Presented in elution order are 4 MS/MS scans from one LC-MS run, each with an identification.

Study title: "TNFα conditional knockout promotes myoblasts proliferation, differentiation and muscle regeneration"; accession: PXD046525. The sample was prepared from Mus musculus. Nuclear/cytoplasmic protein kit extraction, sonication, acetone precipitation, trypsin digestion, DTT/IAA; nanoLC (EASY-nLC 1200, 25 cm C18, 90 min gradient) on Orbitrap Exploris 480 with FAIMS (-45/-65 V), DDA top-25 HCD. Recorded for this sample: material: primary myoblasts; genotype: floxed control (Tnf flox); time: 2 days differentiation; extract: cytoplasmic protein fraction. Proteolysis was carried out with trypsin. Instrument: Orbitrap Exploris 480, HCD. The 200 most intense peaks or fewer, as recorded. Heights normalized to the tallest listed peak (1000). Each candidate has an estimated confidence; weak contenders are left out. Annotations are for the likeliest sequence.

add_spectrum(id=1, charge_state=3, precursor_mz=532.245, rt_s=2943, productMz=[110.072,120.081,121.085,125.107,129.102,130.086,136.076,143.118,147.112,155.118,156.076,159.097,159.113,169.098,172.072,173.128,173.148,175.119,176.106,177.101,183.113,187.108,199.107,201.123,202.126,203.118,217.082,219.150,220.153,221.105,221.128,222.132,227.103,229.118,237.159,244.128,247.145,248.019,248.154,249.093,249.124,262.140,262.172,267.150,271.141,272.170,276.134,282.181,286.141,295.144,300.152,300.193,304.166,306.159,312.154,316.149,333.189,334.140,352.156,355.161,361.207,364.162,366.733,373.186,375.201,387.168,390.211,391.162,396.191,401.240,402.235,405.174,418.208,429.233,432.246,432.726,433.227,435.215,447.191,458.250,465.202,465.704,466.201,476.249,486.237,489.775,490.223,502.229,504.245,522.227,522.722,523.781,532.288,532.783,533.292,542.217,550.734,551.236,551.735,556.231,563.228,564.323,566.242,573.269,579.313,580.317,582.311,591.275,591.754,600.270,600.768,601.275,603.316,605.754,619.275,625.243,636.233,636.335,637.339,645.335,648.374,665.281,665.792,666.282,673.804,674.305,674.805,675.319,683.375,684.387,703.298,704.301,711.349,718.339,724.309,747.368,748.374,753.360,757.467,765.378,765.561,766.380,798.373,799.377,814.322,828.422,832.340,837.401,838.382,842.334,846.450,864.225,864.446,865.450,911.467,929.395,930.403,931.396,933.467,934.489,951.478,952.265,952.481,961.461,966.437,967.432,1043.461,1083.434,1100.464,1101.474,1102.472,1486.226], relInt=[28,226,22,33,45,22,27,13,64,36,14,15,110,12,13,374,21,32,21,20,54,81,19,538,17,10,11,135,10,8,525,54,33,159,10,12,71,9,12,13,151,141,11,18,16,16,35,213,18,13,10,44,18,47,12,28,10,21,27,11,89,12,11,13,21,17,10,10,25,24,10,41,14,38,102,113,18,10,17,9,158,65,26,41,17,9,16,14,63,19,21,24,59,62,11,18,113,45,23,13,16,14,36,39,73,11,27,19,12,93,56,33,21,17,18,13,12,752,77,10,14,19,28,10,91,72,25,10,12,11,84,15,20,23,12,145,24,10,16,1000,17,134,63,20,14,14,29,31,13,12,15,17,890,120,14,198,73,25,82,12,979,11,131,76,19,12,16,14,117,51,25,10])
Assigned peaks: 175.12 -> y1 | 306.16 -> y2 | 566.24 -> y4 | 703.30 -> y5 | 352.16 -> y5++ | 832.34 -> y6 | 929.40 -> y7 | 465.20 -> y7++ | 522.23 -> y8++ | 1100.46 -> y9 | 550.73 -> y9++ | 600.27 -> y10++ | 673.80 -> y11++ | 249.12 -> b2 | 396.19 -> b3 | 1083.43 -> y9-NH3 | 542.22 -> y9-NH3++ | 591.75 -> y10-NH3++ | 665.28 -> y11-NH3++ | 221.13 -> a2 | 271.14 -> internal-VGN | 304.17 -> internal-FVG | 364.16 -> internal-PEH | 418.21 -> internal-FVGN | 110.07 -> imm(H) | 120.08 -> imm(F) | 121.09 -> imm(F) isotope | 222.13 -> a2 isotope | 465.70 -> y7++ isotope | 466.20 -> y7++ 2nd isotope | 551.24 -> y9++ isotope | 551.74 -> y9++ 2nd isotope | 600.77 -> y10++ isotope | 601.28 -> y10++ 2nd isotope | 674.31 -> y11++ isotope | 674.81 -> y11++ 2nd isotope | 704.30 -> y5 isotope | 930.40 -> y7 isotope | 1101.47 -> y9 isotope | 1102.47 -> y9 2nd isotope
Candidate peptides:
  TFFVGNPEHMEMR	almost certain
Mods: none; Chemical formula: C70H103N19O20S2; Source protein: Prolyl 3-hydroxylase 1 (P3h1, Q3V1T4); Residues: 171-183; Species: Mus musculus

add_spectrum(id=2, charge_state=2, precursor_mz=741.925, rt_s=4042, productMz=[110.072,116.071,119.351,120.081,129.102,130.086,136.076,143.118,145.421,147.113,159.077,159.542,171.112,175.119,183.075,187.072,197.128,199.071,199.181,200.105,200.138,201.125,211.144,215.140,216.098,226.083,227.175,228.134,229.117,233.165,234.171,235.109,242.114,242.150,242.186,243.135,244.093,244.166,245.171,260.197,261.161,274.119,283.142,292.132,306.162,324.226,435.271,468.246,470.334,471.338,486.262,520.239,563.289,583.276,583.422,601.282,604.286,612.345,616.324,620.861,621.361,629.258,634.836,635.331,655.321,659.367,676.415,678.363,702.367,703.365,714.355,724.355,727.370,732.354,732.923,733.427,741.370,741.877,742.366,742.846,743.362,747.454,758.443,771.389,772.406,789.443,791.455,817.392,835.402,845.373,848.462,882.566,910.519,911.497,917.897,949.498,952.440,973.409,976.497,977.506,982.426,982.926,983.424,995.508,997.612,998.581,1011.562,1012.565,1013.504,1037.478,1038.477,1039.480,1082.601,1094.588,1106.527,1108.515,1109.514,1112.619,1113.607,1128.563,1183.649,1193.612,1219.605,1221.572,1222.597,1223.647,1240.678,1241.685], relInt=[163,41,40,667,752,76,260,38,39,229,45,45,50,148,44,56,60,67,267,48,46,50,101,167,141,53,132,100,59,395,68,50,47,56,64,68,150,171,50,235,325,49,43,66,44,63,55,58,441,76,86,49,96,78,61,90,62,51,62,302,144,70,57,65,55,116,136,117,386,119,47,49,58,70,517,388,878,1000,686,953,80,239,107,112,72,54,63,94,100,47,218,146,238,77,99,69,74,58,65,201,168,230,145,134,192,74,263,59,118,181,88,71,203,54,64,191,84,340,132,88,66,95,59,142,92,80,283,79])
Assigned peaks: 147.11 -> y1 | 260.20 -> y2 | 470.33 -> y4 | 583.42 -> y5 | 882.57 -> y8 | 1112.62 -> y10 | 620.86 -> y11++ | 243.14 -> b2 | 486.26 -> b4 | 601.28 -> b5 | 1013.50 -> b9 | 1223.65 -> b11 | 129.10 -> y1-H2O | 130.09 -> y1-NH3 | 242.19 -> y2-H2O | 612.35 -> y11-NH3++ | 468.25 -> b4-H2O | 583.28 -> b5-H2O | 995.51 -> b9-H2O | 215.14 -> a2 | 732.92 -> parent-H2O++ | 324.23 -> internal-LLP | 471.34 -> y4 isotope | 621.36 -> y11++ isotope | 733.43 -> parent-H2O++ isotope
Candidate peptides:
  ELKDN(+0.98)GELLPILK	almost certain
Mods: deamidation on N5; Chemical formula: C67H115N15O22; Source protein: Glutaredoxin-3 (Glrx3, Q9CQM9); Residues: 322-334; Species: Mus musculus

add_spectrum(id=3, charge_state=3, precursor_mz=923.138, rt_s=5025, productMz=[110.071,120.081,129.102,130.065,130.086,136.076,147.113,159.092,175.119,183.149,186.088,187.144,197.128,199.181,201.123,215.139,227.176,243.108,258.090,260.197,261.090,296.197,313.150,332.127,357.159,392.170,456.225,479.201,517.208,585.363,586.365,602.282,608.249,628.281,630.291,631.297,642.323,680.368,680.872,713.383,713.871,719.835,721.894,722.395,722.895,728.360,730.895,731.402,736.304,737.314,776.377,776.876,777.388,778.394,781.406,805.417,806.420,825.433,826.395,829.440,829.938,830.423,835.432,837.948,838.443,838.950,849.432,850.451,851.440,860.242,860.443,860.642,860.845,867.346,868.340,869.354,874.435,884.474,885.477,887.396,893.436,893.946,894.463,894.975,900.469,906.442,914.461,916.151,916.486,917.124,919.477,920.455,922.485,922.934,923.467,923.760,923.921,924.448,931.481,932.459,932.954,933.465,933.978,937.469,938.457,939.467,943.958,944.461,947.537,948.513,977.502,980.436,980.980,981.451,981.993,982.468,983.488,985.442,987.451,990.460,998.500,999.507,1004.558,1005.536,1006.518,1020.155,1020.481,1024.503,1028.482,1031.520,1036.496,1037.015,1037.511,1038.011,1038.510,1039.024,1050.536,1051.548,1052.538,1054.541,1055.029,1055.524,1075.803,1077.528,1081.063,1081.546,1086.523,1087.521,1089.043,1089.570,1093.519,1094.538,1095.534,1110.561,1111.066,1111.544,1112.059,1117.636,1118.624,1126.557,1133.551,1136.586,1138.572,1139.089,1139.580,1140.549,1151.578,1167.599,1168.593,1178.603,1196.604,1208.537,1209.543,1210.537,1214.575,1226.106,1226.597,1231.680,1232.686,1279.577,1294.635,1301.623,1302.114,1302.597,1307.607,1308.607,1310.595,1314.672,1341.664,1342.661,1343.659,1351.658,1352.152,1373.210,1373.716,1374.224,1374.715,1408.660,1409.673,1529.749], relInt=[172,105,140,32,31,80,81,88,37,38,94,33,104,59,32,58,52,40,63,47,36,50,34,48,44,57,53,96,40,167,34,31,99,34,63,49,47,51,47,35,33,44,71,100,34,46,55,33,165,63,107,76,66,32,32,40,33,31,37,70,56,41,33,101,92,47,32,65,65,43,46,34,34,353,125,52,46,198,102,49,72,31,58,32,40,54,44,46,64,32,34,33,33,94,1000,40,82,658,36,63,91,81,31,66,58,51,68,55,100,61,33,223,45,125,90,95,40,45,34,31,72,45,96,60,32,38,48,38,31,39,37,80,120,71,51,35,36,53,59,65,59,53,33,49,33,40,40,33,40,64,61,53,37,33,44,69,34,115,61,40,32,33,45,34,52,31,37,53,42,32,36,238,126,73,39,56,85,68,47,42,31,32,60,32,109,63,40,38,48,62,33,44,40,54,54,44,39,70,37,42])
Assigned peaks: 175.12 -> y1 | 392.17 -> y3 | 479.20 -> y4 | 608.25 -> y5 | 736.30 -> y6 | 867.35 -> y7 | 980.44 -> y8 | 1093.52 -> y9 | 1208.54 -> y10 | 1307.61 -> y11 | 1408.66 -> y12 | 227.18 -> b2 | 947.54 -> b9 | 1004.56 -> b10 | 1117.64 -> b11 | 1231.68 -> b12 | 680.37 -> b13++ | 730.90 -> b14++ | 837.95 -> b16++ | 721.89 -> b14-H2O++ | 722.40 -> b14-NH3++ | 829.44 -> b16-NH3++ | 1136.59 -> b21-NH3++ | 199.18 -> a2 | 917.12 -> parent-H2O+++ | 110.07 -> imm(H) | 680.87 -> b13++ isotope | 722.90 -> b14-NH3++ isotope | 731.40 -> b14++ isotope | 737.31 -> y6 isotope | 829.94 -> b16-NH3++ isotope | 838.44 -> b16++ isotope | 838.95 -> b16++ 2nd isotope | 1209.54 -> y10 isotope | 1210.54 -> y10 2nd isotope | 1232.69 -> b12 isotope | 1308.61 -> y11 isotope | 1409.67 -> y12 isotope
Candidate peptides:
  LIGQHLN(+0.98)GLGLNQTVDLLMQESGC(+57.02)R	almost certain
Mods: deamidation on N7 and carbamidomethylation on C24; Chemical formula: C116H195N35O39S2; Source protein: WD repeat-containing protein 26 (Wdr26, Q8C6G8); Residues: 110-134; Species: Mus musculus

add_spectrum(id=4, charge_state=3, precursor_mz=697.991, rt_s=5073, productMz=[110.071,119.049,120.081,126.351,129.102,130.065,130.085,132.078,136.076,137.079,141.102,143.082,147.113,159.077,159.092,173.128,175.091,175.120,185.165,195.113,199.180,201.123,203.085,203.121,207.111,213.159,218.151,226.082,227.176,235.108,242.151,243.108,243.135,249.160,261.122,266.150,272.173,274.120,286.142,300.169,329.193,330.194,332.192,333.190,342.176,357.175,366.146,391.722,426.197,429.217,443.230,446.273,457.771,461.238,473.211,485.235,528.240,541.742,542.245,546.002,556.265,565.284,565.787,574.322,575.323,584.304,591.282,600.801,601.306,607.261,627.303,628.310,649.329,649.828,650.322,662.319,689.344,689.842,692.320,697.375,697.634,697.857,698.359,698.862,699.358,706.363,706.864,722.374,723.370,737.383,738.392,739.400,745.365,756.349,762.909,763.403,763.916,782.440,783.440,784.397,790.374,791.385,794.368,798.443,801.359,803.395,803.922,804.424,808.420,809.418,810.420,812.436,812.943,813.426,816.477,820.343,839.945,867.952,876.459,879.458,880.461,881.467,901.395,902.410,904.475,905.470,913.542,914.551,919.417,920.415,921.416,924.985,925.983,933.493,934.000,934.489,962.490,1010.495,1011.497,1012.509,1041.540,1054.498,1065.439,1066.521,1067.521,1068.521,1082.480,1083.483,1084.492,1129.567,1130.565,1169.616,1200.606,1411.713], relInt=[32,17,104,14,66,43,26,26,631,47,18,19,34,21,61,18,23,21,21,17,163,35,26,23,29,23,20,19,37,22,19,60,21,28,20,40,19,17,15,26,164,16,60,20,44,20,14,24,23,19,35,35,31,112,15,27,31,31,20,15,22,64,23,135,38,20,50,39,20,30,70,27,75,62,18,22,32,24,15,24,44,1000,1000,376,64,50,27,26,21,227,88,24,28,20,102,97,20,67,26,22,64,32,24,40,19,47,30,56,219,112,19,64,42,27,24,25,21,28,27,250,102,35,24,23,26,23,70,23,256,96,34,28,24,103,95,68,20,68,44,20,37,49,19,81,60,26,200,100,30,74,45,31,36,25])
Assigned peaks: 147.11 -> y1 | 218.15 -> y2 | 332.19 -> y3 | 461.24 -> y4 | 574.32 -> y5 | 737.38 -> y6 | 808.42 -> y7 | 879.46 -> y8 | 1010.50 -> y9 | 286.14 -> b3 | 485.24 -> b5 | 556.27 -> b6 | 627.30 -> b7 | 790.37 -> b8 | 919.42 -> b9 | 1082.48 -> b10 | 129.10 -> y1-H2O | 130.09 -> y1-NH3 | 201.12 -> y2-NH3 | 443.23 -> y4-H2O | 901.40 -> b9-H2O | 1065.44 -> b10-NH3 | 692.32 -> parent-NH3+++ | 143.08 -> internal-AA | 175.09 -> internal-MA-CO | 203.09 -> internal-MA | 207.11 -> internal-AY-CO | 235.11 -> internal-AY | 243.14 -> internal-IE | 274.12 -> internal-MAA | 342.18 -> internal-AQAA | 357.18 -> internal-IEN | 366.15 -> internal-YMA | 136.08 -> imm(Y) | 137.08 -> imm(Y) isotope | 575.32 -> y5 isotope | 628.31 -> b7 isotope | 738.39 -> y6 isotope | 739.40 -> y6 2nd isotope | 809.42 -> y7 isotope | 810.42 -> y7 2nd isotope | 880.46 -> y8 isotope | 881.47 -> y8 2nd isotope | 920.42 -> b9 isotope | 921.42 -> b9 2nd isotope | 1011.50 -> y9 isotope | 1012.51 -> y9 2nd isotope | 1083.48 -> b10 isotope | 1084.49 -> b10 2nd isotope
Candidate peptides:
  VN(+0.98)AQAAAYEYMAAYIENAK	highly likely
Mods: deamidation on N2; Chemical formula: C93H138N22O31S; Source protein: COP9 signalosome complex subunit 5 (Cops5, O35864); Residues: 107-125; Species: Mus musculus